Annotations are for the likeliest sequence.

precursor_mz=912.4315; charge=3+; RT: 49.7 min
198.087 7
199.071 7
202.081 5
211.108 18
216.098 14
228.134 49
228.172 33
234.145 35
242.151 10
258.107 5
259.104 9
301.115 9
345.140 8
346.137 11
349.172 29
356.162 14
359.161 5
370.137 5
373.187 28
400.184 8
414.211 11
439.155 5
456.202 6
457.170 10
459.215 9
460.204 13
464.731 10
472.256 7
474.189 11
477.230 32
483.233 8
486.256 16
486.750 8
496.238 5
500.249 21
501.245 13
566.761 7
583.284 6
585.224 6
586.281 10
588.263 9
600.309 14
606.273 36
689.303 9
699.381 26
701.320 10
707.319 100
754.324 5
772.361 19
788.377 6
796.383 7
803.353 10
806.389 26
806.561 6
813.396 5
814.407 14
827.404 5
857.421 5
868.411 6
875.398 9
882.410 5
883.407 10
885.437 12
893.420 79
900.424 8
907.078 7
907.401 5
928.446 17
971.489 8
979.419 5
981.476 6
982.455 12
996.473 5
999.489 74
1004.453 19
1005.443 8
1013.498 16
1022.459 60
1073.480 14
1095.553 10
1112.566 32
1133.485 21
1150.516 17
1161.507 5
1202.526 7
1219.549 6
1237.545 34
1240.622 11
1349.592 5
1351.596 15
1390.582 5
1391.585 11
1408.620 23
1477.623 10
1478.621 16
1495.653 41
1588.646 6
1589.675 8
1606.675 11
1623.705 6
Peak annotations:
- 707.319: y6
- 893.420: y8
- 999.489: b8
- 1022.459: y9
- 228.134: b2
- 1495.653: y14
- 606.273: y5
- 234.145: y2
- 1237.545: y11
- 1112.566: b9
- 477.230: y4
- 349.172: y3
- 373.187: WK[Carboxymethyl] internal
- 699.381: b5
- 806.389: y7
- 1408.620: y13
- 500.249: b8^2
- 1133.485: y10-17
- 1004.453: y9-18
- 211.108: b2-17
- 928.446: b7
- 1150.516: y10
- 1478.621: y14-17
- 1351.596: y12
- 600.309: b4
- 216.098: QS internal
- 814.407: b6
- 501.245: QWK[Carboxymethyl] internal
- 460.204: y4-17
- 982.455: b8-17
- 1391.585: y13-17
- 414.211: b3
- 346.137: SGNS internal
- 1606.675: y15-17
- 1240.622: b10
- 242.151: LQ internal
- 464.731: b7^2
- 803.353: y15-18^2
- 1477.623: y14-18
- 1095.553: b9-17
- 588.263: y5-18
- 459.215: y4-18
- 301.115: DNA internal
- 259.104: SGN internal
- 689.303: y6-18
- 345.140: SQE internal
- 400.184: VDNA internal
- 1005.443: y9-17
- 971.489: a8
- 198.087: QS-18 internal
- 472.256: WK[Carboxymethyl]V internal
- 566.761: y10-18^2
- 1623.705: y15
- 583.284: b4-17
- 788.377: y7-18
- 981.476: b8-18
- 1219.549: y11-18
- 202.081: NS internal
- 258.107: QE internal
- 857.421: b15^2
Ranking: {"VQWK[Carboxymethyl]VDNALQSGNSQESVTEQDSK": 0.75, "something else": 0.25}

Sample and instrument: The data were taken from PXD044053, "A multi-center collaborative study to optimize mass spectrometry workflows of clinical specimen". The analysed material came from Homo sapiens. The proteins underwent trypsin digestion. MS2 fragmentation method: HCD.